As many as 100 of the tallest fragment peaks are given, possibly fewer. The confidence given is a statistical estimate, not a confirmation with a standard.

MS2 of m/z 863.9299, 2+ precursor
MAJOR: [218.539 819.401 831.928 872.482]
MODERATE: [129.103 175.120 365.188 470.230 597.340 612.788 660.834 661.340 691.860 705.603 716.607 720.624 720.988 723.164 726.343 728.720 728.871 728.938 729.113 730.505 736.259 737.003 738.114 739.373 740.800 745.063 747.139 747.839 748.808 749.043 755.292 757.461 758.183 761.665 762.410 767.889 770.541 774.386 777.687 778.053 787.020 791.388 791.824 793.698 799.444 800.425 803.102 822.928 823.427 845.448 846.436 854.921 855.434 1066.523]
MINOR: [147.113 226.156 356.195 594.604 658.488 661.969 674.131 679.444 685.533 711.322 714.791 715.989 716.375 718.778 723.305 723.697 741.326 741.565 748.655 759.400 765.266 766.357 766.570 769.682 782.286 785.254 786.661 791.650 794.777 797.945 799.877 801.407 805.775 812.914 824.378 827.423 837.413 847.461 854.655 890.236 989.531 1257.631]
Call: KPEDGPNVQTPAQM[+15.9949]AK, strong
Mods: oxidation on M14
Monoisotopic mass: 1725.8356 Da
Explained intensity: 22%
Bonds covered: 7 of 15
Precursor neutral mass: 1725.845 Da
Fragment matches: 831.928: precursor-CH4SO^2+, 819.401: b8-H2O, 661.340: y6, 1066.523: b10, 470.230: b4, 597.340: y6-CH4SO, 854.921: precursor-H2O^2+, 365.188: y3, 129.103: y1-H2O, 226.156: b2, 837.413: b8, 1257.631: y12, 799.877: y15^2+, 147.113: y1

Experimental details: Protease for the digest: trypsin. Acquired on Q Exactive.